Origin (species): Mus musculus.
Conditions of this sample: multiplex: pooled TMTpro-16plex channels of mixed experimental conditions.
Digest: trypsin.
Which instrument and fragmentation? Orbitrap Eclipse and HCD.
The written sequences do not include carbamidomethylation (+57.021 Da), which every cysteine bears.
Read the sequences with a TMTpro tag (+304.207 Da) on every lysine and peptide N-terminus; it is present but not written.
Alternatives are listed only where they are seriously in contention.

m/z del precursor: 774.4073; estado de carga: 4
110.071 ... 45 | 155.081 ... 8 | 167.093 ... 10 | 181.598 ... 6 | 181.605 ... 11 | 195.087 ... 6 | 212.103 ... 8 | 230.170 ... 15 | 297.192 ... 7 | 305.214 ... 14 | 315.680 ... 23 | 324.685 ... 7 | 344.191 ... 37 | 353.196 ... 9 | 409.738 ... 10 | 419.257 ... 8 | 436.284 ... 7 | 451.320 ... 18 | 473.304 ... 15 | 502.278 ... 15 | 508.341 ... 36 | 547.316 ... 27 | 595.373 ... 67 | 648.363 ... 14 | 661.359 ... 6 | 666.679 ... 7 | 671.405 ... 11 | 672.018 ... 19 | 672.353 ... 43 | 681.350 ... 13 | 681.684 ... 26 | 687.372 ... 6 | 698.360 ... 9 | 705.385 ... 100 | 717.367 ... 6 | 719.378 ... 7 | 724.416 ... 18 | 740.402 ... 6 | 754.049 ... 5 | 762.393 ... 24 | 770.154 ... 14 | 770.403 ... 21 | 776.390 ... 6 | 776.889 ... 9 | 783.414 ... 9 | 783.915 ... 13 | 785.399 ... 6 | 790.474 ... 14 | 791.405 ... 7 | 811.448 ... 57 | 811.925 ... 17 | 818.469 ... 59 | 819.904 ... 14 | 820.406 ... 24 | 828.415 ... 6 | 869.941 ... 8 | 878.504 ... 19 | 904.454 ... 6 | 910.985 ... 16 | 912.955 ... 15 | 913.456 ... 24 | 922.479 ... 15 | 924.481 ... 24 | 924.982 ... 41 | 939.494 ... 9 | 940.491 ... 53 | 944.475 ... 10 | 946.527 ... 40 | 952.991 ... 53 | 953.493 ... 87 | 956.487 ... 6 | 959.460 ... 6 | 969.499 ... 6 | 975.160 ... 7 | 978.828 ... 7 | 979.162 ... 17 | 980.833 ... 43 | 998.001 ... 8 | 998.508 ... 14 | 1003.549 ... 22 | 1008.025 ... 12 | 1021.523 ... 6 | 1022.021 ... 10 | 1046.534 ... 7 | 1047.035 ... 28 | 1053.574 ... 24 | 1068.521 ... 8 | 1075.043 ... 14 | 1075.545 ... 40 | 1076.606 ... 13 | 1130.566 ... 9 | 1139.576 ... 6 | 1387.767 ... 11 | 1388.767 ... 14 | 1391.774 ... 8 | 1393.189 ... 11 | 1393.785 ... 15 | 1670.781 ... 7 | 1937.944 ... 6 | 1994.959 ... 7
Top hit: not identified
Neutral mass: 3093.600 Da